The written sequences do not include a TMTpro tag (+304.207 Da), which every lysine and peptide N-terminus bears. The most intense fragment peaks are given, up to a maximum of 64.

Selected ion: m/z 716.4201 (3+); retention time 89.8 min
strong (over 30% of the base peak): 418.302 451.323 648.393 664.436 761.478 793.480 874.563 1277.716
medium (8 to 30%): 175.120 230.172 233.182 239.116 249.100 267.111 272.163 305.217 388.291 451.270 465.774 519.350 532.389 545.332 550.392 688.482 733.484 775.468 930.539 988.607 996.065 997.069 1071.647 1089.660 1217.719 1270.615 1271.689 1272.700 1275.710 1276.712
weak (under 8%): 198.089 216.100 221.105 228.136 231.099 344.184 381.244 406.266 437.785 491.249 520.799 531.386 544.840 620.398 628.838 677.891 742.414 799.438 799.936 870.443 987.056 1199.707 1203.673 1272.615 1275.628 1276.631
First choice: LTEIINTQHENVK (very high, 99%)
Mods: only the fixed ones
Formula: C82[13C]14H161N21[15N]4O29
Theoretical neutral mass: 2146.2243 Da
Explained intensity: 70%
Bond coverage: 12 of 12
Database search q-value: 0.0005
Neutral mass: 2146.238 Da
Residues whose order the peaks leave open: none
Peak identities: 198.089 int(NT-H2O), 216.100 int(NT), 228.136 int(IN), 231.099 int(TE), 239.116 int(HE-CO), 249.100 int(HE-H2O), 267.111 int(HE), 305.217 whole tag, 344.184 int(TEI), 418.302 b1, 451.323 y1, 465.774 y5²⁺, 519.350 b2, 520.799 y6-H2O²⁺, 550.392 y2, 620.398 a3, 628.838 y8-NH3²⁺, 648.393 b3, 664.436 y3, 677.891 b9²⁺, 733.484 a4, 742.414 b10²⁺, 761.478 b4, 775.468 y4-H2O, 793.480 y4, 799.438 b11²⁺, 799.936 b11²⁺ 13C, 874.563 b5, 930.539 y5, 988.607 b6, 1071.647 b7-H2O, 1089.660 b7, 1199.707 b8-H2O, 1217.719 b8

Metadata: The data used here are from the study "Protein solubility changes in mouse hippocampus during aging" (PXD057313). Origin (species): Mus musculus. The sample: run type: fraction series; material: hippocampus; fraction: 6. The proteins underwent trypsin digestion. Instrument: Orbitrap Exploris 480; fragmentation: HCD.